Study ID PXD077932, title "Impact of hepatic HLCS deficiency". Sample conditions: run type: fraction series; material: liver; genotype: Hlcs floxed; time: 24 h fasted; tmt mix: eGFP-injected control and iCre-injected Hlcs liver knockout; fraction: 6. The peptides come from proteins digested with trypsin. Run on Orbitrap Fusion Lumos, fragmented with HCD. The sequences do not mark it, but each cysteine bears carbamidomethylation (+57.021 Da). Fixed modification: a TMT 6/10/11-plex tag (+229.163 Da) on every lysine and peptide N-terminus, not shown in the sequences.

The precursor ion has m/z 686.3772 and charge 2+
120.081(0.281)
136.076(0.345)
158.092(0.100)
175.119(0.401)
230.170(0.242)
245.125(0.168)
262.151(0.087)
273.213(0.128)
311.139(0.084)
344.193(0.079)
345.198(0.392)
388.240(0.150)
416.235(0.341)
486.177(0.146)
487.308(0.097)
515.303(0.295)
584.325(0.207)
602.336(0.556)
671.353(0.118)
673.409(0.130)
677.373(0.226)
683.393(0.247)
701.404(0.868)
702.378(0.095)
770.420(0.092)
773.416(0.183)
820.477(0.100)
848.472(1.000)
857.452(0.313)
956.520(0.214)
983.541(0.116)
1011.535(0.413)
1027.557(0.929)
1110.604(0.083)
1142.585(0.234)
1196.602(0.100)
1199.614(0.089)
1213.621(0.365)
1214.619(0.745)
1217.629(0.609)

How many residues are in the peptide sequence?
Residue count: 10.

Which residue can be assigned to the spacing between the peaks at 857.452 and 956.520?
Taking the difference yields 99.068, in agreement with valine (V), residue mass 99.068.

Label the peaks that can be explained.
175.119 = y1, 262.151 = y2, 671.353 = y5, 770.420 = y6, 857.452 = y7, 956.520 = y8, 1027.557 = y9, 345.198 = b1, 416.235 = b2, 515.303 = b3, 602.336 = b4, 701.404 = b5, 848.472 = b6, 1011.535 = b7, 1110.604 = b8, 158.092 = y1-NH3, 245.125 = y2-NH3, 344.193 = y3-NH3, 584.325 = b4-H2O, 683.393 = b5-H2O, 388.240 = a2, 487.308 = a3, 673.409 = a5, 820.477 = a6, 983.541 = a7, 677.373 = parent-H2O 2+, 311.139 = internal FY, 120.081 = F immonium, 136.076 = Y immonium, 230.170 = intact tag

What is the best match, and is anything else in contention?
DAVSVFYVSR [99%]

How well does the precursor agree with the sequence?
Theoretical m/z = 686.3771, thus error = +0.1 ppm.